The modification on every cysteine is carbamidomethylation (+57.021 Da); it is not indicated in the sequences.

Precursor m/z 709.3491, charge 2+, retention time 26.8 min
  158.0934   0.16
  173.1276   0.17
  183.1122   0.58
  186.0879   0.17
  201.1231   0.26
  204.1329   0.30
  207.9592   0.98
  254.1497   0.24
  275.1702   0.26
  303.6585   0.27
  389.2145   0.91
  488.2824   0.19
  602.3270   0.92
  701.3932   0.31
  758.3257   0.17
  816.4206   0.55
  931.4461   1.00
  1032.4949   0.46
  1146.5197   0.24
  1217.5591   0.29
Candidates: {"LSANTDDVNVNAGK": 0.99}
Formula: C57H96N18O24 | Precursor mass error: -0.6 ppm | Bonds covered: 10 of 13 | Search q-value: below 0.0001 | Protein: Type IV secretion protein Rhs (WJ35_11300, A0A1B4LEJ1) | Residues: 779-792 | Precursor neutral mass: 1416.684 Da | Residues the ladder does not order: L1-S2, A3-N4, G13-K14
Assigned peaks:
  158.0934   0.16 [int(AN-CO)]
  173.1276   0.17 [a2]
  183.1122   0.58 [b2-H2O]
  186.0879   0.17 [int(AN)]
  201.1231   0.26 [b2]
  204.1329   0.30 [y2]
  207.9592   0.98 [?]
  254.1497   0.24 [b3-H2O]
  275.1702   0.26 [y3]
  303.6585   0.27 [?]
  389.2145   0.91 [y4]
  488.2824   0.19 [y5]
  602.3270   0.92 [y6]
  701.3932   0.31 [y7]
  758.3257   0.17 [?]
  816.4206   0.55 [y8]
  931.4461   1.00 [y9]
  1032.4949   0.46 [y10]
  1146.5197   0.24 [?]
  1217.5591   0.29 [?]

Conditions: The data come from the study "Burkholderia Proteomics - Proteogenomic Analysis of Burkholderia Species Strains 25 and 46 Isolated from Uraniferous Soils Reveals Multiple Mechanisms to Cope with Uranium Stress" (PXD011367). Source species: Burkholderia sp. H5.7(2011). Sample details: strain: SRS-46; genome: SAMN08567954; material: cells; treatment: untreated (no uranium); dose: 0 µM uranium; time: 1 day; medium: 4 M medium with 0.04% yeast extract. Proteins were cut into peptides with trypsin. The spectra were recorded on Q Exactive.